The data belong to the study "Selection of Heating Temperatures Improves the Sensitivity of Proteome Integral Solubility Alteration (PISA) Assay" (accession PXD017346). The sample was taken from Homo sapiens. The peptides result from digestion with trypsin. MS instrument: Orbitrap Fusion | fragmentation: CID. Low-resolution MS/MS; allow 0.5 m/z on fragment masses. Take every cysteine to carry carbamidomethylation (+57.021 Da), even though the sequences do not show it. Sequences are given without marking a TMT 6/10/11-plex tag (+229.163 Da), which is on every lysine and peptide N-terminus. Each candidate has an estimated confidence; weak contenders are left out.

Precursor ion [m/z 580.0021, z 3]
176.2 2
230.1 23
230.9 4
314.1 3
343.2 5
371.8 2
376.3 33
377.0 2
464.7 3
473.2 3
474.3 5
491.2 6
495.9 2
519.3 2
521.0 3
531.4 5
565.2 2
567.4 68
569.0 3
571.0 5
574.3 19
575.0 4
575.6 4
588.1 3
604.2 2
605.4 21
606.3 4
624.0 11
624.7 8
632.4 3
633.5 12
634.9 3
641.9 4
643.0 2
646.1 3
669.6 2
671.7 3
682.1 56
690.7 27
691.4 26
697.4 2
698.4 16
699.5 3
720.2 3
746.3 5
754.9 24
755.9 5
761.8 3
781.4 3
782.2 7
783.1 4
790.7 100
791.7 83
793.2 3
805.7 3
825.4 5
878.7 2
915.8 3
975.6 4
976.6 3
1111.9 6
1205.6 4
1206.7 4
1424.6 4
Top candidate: LIIQIWDNDK with a sodium ion in place of a proton (+21.982 Da) (unlocalised) (prob. 90%)
Identified fragments: 567.4 is b7++ | 682.1 is b9++ | 376.3 is y1 | 605.4 is y3 | 574.3 is prec-H2O+++ | 698.4 is y9++ | 624.0 is b8++ | 491.2 is y2 | 343.2 is b1 | 474.3 is y2-NH3 | 641.9 is y8++ | 606.3 is y3 isotope | 464.7 is y5++ | 697.4 is b4 | 371.8 is y4++